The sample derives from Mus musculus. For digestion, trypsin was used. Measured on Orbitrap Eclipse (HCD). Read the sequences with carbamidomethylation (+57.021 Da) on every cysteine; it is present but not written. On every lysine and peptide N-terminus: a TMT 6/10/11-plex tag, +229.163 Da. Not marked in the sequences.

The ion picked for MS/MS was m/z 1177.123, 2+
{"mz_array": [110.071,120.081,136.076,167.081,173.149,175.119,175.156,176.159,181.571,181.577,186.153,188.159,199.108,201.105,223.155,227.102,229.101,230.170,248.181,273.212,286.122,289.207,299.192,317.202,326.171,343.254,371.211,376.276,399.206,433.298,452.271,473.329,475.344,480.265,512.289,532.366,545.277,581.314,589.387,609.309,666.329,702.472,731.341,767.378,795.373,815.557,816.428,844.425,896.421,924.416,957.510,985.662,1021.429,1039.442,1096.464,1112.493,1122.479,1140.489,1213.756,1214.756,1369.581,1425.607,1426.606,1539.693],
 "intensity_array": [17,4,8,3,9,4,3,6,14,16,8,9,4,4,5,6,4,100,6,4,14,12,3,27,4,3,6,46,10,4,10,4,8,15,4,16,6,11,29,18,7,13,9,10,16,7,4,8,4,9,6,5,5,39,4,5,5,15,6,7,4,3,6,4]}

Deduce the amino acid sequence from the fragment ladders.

Taking the precursor at m/z 1177.123 with its charge of 2+, we get a neutral mass of 2352.231 Da.

Start at 19.018 (water plus a proton) and follow the y series from the C-terminus:
y1 376.276: +357.258 = K(+229.16)
y2 475.344: +99.068 = V
y3 532.366: +57.022 = G
y4 589.387: +57.021 = G
y5 702.472: +113.085 = L/I
y6 815.557: +113.085 = L/I
y8 985.662: +170.105 = a gap (could be A + V, or G + L/I, in either order)
y10 1213.756: +228.094 = a gap (could be D + L/I, or E + V, or M + P, or N + N, in either order)
Interval from the last y ion to the full peptide (MH+): 1139.48 = unidentified residues

From a start of one proton (1.007), the b ions read from the N-terminal end:
b1 317.202: +316.195 = S with the terminal +229.16
b2 480.265: +163.063 = Y
b3 609.309: +129.044 = E
b4 666.329: +57.020 = G
b5 795.373: +129.044 = E
b6 924.416: +129.043 = E
b7 1039.442: +115.026 = D
b8 1140.489: +101.047 = T
b? 1425.607: +285.118 = unidentified residues

Between the cleavages of b 1425.607 and y 985.662, by the precursor mass: 57.02 = G
Between the cleavages of b 1425.607 and y 815.557, by the precursor mass: 113.08 = L/I

Putting the steps together: SYEGEEDT[gap 228.094]GLLLGGVK. This is not a full sequence. Read L as L or I.

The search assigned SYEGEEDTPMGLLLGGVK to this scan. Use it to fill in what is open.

228.094 = PM (calculated 228.093)
Calculated mass 2352.229 Da; observed 2352.231 Da.

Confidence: very strong
Peak annotations: imm(Y) = 136.076 | internal-TP = 199.108 | internal-PM-28 = 201.105 | internal-PM = 229.101 | whole tag = 230.170 | internal-PMG = 286.122 | a1 = 289.207 | b1 = 317.202 | y1 = 376.276 | internal-PMGL = 399.206 | a2 = 452.271 | y2 = 475.344 | b2 = 480.265 | internal-PMGLL = 512.289 | y3 = 532.366 | a3 = 581.314 | y4 = 589.387 | b3 = 609.309 | b4 = 666.329 | y5 = 702.472 | a5 = 767.378 | b5 = 795.373 | y6 = 815.557 | a6 = 896.421 | b6 = 924.416 | y8 = 985.662 | b7-18 = 1021.429 | b7 = 1039.442 | a8 = 1112.493 | b8-18 = 1122.479 | b8 = 1140.489 | y10 = 1213.756 | y10 isotope = 1214.756 | b11 = 1425.607